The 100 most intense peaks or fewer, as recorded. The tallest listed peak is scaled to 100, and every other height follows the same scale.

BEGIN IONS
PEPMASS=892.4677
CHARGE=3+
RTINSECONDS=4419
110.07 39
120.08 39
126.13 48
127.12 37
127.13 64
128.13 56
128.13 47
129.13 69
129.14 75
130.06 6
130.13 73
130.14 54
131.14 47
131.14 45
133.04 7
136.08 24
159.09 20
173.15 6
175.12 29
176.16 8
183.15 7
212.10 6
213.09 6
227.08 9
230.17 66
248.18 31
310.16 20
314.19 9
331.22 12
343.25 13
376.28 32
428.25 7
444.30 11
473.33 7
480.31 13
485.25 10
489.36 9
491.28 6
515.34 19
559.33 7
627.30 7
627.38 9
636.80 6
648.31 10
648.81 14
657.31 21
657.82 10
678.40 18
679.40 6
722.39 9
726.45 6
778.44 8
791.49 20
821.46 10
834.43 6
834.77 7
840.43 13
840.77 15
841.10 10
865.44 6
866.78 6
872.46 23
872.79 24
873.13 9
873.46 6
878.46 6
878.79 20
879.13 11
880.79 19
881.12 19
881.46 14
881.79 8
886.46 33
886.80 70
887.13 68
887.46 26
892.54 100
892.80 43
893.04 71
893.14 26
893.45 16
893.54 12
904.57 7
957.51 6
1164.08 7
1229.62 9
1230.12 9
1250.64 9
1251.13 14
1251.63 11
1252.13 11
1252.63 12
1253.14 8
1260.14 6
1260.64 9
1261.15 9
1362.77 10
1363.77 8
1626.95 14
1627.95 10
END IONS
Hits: {"[TMT6plex]-TLAYIITELDEREREEFYR": "high, 99%"}
Mods: a TMT 6/10/11-plex tag on the N-terminus | Calculated mass: 2674.3805 Da | Error: +0.3 ppm | Organism: Mus musculus | Order not shown by the fragments: T7-D10, E11-E16, F17-Y18
Assignments: 120.08 immonium F, 126.13 reporter ion, 127.12 reporter ion, 127.13 reporter ion, 128.13 reporter ion, 128.13 reporter ion, 129.13 reporter ion, 129.14 reporter ion, 130.13 reporter ion, 130.14 reporter ion, 131.14 reporter ion, 131.14 reporter ion, 136.08 immonium Y, 175.12 y1, 230.17 cleaved tag, 331.22 b1, 444.30 b2, 485.25 y3, 491.28 internal YIIT, 515.34 b3, 648.31 y9-H2O++, 648.81 y9-NH3++, 657.31 y9++, 657.82 y9++ isotope, 678.40 b4, 679.40 b4 isotope, 791.49 b5, 886.46 parent-H2O+++, 886.80 parent-NH3+++, 887.13 parent-NH3+++ isotope, 887.46 parent-NH3+++ 2nd isotope, 904.57 b6, 1164.08 y18-H2O++, 1362.77 b10, 1363.77 b10 isotope

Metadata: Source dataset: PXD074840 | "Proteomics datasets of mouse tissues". The sample is from Mus musculus. Sample details: strain: C57BL/6N; sex: male and female mixed in TMT set. Proteolysis was carried out with trypsin. MS2 spectra: HCD, acquired on Orbitrap Exploris 240.